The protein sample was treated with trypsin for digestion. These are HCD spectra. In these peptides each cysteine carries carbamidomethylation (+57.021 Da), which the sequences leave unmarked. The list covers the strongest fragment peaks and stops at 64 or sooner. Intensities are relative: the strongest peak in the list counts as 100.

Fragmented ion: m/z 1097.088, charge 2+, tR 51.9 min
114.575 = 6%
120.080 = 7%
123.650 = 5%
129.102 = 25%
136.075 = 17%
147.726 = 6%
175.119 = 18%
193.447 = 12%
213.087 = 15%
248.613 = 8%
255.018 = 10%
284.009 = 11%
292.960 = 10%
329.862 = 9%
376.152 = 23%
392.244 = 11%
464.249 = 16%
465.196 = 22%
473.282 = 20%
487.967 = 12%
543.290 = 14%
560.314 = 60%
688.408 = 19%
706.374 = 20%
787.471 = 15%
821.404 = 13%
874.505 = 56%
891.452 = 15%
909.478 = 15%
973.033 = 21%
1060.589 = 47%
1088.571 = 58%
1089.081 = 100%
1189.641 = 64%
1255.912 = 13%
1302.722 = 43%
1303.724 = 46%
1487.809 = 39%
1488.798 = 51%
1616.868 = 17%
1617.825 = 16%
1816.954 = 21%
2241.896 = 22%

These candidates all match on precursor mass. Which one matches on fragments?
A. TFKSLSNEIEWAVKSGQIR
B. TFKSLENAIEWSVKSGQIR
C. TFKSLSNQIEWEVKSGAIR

B

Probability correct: 99%
Annotation: [(120.08, "imm. F"), (175.12, "y1"), (464.25, "b4"), (473.28, "y4"), (543.29, "y5-NH3"), (560.31, "y5"), (688.41, "y6"), (706.37, "b6"), (787.47, "y7"), (874.51, "y8"), (891.45, "b8"), (973.03, "y17++"), (1060.59, "y9"), (1088.57, "precursor-NH3++"), (1089.08, "precursor-NH3++ M+1"), (1189.64, "y10"), (1302.72, "y11"), (1303.72, "y11 M+1"), (1487.81, "y13"), (1616.87, "y14"), (1816.95, "y16")]